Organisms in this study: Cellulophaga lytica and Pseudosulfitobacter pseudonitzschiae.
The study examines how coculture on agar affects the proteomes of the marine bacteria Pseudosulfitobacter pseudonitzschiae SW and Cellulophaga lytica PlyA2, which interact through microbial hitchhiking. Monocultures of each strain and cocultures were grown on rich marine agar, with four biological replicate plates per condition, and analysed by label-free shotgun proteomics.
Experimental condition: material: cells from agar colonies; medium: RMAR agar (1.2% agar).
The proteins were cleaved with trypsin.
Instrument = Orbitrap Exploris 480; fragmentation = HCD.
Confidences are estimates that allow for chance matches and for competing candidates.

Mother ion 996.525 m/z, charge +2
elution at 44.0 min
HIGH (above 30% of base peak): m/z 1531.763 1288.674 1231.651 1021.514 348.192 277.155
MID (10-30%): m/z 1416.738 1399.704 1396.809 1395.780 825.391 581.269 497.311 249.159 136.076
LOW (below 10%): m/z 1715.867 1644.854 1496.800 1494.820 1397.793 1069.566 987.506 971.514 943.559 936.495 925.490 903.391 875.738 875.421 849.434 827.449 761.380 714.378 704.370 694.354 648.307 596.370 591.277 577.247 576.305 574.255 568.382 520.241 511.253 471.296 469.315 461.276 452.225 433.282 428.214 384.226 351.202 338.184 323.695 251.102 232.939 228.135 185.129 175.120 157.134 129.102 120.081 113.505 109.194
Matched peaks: 175.12 (y1); 338.18 (y2); 452.23 (y3); 581.27 (y4); 694.35 (y5); 825.39 (y6); 1021.51 (y8); 511.25 (y8^2); 1231.65 (y10); 1288.67 (y11); 1416.74 (y12); 1531.76 (y13); 1644.85 (y14); 1715.87 (y15); 277.16 (b2); 348.19 (b3); 461.28 (b4); 576.31 (b5); 704.37 (b6); 761.38 (b7); 971.51 (b9); 1399.70 (y12-17); 849.43 (y15-18^2); 249.16 (a2); 433.28 (a4); 987.51 (precursor-18^2); 157.13 (internal LA-28); 185.13 (internal LA); 428.21 (internal AIDQ); 520.24 (internal IENY); 136.08 (immonium Y)
Possible peptides:
  YLAIDQGPIPVMIENYR [probable]
Modifications: none
Elemental formula: C91H142N22O26S
Share of listed intensity explained: 75%
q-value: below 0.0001
Protein: Glycoamylase-like domain-containing protein (Celly_1280, F0RGS9)
Protein positions: 398-414
Measured neutral mass: 1991.035 Da
Stretches of unproven order: Y1-L2, P8-I9, P10-V11